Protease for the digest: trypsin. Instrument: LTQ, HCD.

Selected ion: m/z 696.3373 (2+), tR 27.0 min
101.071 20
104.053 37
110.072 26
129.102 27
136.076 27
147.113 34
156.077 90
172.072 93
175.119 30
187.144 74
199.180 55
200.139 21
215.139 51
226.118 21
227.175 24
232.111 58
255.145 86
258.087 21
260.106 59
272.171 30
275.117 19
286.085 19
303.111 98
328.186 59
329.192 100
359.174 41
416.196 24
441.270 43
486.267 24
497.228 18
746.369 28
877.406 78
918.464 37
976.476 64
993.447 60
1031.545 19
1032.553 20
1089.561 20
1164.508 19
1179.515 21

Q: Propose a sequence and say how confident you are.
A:
- GNMLVMEQENVK, 0.99

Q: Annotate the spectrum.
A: 147.113 = y(1) +K, 746.369 = y(6), 877.406 = y(7) +M, 976.476 = y(8) +V, 1089.561 = y(9) +L, 172.072 = b(2) +GN, 303.111 = b(3) +M, 416.196 = b(4) +L, 129.102 = y(1)-H2O, 286.085 = b(3)-NH3, 275.117 = a(3), 359.174 = int NML, 101.071 = imm(Q), 104.053 = imm(M)

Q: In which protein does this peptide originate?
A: Ribulose bisphosphate carboxylase/oxygenase activase, chloroplastic (RCA, P10896), residues 397 to 408 (not unique: other genes encoding it, 1).

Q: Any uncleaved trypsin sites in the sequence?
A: None.

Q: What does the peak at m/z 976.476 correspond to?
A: It is y(8) at m/z 976.476: the last 8 residues (VMEQENVK), charge 1+.